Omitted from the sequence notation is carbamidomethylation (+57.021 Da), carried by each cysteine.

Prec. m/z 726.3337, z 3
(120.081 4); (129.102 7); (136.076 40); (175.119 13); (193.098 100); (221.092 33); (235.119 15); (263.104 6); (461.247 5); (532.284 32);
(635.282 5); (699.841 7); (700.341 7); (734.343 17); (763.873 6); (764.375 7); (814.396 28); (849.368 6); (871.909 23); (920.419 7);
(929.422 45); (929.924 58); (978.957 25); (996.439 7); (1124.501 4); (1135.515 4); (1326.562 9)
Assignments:
* 120.081 = Imm-F
* 136.076 = Imm-Y
* 175.119 = y1
* 193.098 = a2
* 221.092 = b2
* 263.104 = FD internal
* 461.247 = y4
* 532.284 = y5
* 699.841 = y12++
* 700.341 = y12++ isotope
* 734.343 = y7
* 763.873 = y13++
* 764.375 = y13++ isotope
* 814.396 = y14++
* 849.368 = y8
* 871.909 = y15++
* 920.419 = y16-H2O++
* 929.422 = y16++
* 929.924 = y16++ isotope
* 978.957 = y17++
* 996.439 = y9
* 1135.515 = y10-NH3
Leading candidate: GYVDDTQFVRFDSDAASQR 0.99
Calculated mass: 2175.9821 Da
Explained intensity: 92%
Cleavages seen: 12 of 18
Taxon: Homo sapiens
Order taken from the database: G1-Y2, F8-R10, S13-D14, A16-Q18

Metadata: Sampled organism(s): Homo sapiens. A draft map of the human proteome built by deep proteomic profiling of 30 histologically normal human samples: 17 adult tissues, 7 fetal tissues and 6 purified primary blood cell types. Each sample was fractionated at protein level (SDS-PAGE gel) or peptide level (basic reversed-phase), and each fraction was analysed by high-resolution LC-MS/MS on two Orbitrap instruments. Conditions of this sample: clinical group: histologically normal; time: fetal; material: liver; extract: basic reversed-phase peptide fractionation; method: basic reversed-phase fractionation, LTQ Orbitrap Elite; fraction: 14. Frag. method: HCD.